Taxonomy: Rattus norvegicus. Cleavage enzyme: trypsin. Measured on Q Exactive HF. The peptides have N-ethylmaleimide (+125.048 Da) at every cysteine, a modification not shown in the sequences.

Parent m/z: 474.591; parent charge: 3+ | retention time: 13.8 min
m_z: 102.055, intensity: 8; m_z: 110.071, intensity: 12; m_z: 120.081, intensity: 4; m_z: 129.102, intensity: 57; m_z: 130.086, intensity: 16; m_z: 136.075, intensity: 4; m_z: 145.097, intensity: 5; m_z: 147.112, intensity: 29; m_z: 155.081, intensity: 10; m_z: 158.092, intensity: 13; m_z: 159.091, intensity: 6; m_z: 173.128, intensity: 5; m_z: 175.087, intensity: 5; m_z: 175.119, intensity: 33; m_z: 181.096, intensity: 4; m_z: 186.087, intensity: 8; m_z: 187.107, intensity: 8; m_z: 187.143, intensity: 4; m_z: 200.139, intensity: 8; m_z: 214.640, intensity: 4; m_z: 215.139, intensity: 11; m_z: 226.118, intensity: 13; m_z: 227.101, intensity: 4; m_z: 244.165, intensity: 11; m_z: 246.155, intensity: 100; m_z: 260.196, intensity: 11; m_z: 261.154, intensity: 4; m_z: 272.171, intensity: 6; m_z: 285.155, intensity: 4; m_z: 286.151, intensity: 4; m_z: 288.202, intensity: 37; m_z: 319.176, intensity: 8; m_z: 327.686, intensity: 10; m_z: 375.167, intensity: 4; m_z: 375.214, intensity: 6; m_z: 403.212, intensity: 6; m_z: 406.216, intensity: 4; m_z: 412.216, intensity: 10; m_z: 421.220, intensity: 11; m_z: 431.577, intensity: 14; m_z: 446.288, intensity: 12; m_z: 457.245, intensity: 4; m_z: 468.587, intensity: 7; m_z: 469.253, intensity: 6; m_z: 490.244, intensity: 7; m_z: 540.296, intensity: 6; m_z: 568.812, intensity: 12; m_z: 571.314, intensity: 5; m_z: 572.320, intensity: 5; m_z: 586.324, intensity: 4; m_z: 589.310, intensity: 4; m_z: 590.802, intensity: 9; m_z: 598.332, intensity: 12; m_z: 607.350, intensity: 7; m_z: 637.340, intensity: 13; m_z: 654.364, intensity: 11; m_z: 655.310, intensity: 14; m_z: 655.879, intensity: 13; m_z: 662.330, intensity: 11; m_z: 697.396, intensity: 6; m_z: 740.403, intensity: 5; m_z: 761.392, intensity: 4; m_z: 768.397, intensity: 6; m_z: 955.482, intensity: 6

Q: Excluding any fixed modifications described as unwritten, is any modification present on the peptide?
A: Negative.

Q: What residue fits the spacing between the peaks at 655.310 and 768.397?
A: Between the peaks lies a gap of 113.087, matching leucine or isoleucine (L/I), for which the residue mass is 113.084.

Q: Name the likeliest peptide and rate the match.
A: ERGPGTGLPERPR (confident)

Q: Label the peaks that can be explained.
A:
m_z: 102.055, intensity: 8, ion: a1; m_z: 110.071, intensity: 12, ion: unknown; m_z: 120.081, intensity: 4, ion: unknown; m_z: 129.102, intensity: 57, ion: unknown; m_z: 130.086, intensity: 16, ion: unknown; m_z: 136.075, intensity: 4, ion: unknown; m_z: 145.097, intensity: 5, ion: unknown; m_z: 147.112, intensity: 29, ion: unknown; m_z: 155.081, intensity: 10, ion: unknown; m_z: 158.092, intensity: 13, ion: y1-NH3; m_z: 159.091, intensity: 6, ion: unknown; m_z: 173.128, intensity: 5, ion: unknown; m_z: 175.087, intensity: 5, ion: unknown; m_z: 175.119, intensity: 33, ion: y1; m_z: 181.096, intensity: 4, ion: unknown; m_z: 186.087, intensity: 8, ion: unknown; m_z: 187.107, intensity: 8, ion: unknown; m_z: 187.143, intensity: 4, ion: unknown; m_z: 200.139, intensity: 8, ion: unknown; m_z: 214.640, intensity: 4, ion: y3(2+); m_z: 215.139, intensity: 11, ion: unknown; m_z: 226.118, intensity: 13, ion: unknown; m_z: 227.101, intensity: 4, ion: unknown; m_z: 244.165, intensity: 11, ion: unknown; m_z: 246.155, intensity: 100, ion: unknown; m_z: 260.196, intensity: 11, ion: unknown; m_z: 261.154, intensity: 4, ion: unknown; m_z: 272.171, intensity: 6, ion: y2; m_z: 285.155, intensity: 4, ion: unknown; m_z: 286.151, intensity: 4, ion: b2; m_z: 288.202, intensity: 37, ion: unknown; m_z: 319.176, intensity: 8, ion: y5-NH3(2+); m_z: 327.686, intensity: 10, ion: y5(2+); m_z: 375.167, intensity: 4, ion: unknown; m_z: 375.214, intensity: 6, ion: unknown; m_z: 403.212, intensity: 6, ion: unknown; m_z: 406.216, intensity: 4, ion: unknown; m_z: 412.216, intensity: 10, ion: unknown; m_z: 421.220, intensity: 11, ion: unknown; m_z: 431.577, intensity: 14, ion: y12(3+); m_z: 446.288, intensity: 12, ion: unknown; m_z: 457.245, intensity: 4, ion: unknown; m_z: 468.587, intensity: 7, ion: precursor-H2O(3+); m_z: 469.253, intensity: 6, ion: unknown; m_z: 490.244, intensity: 7, ion: unknown; m_z: 540.296, intensity: 6, ion: y10(2+); m_z: 568.812, intensity: 12, ion: y11(2+); m_z: 571.314, intensity: 5, ion: unknown; m_z: 572.320, intensity: 5, ion: unknown; m_z: 586.324, intensity: 4, ion: unknown; m_z: 589.310, intensity: 4, ion: unknown; m_z: 590.802, intensity: 9, ion: unknown; m_z: 598.332, intensity: 12, ion: unknown; m_z: 607.350, intensity: 7, ion: unknown; m_z: 637.340, intensity: 13, ion: y5-NH3; m_z: 654.364, intensity: 11, ion: y5; m_z: 655.310, intensity: 14, ion: b7; m_z: 655.879, intensity: 13, ion: unknown; m_z: 662.330, intensity: 11, ion: unknown; m_z: 697.396, intensity: 6, ion: unknown; m_z: 740.403, intensity: 5, ion: a8; m_z: 761.392, intensity: 4, ion: unknown; m_z: 768.397, intensity: 6, ion: b8; m_z: 955.482, intensity: 6, ion: unknown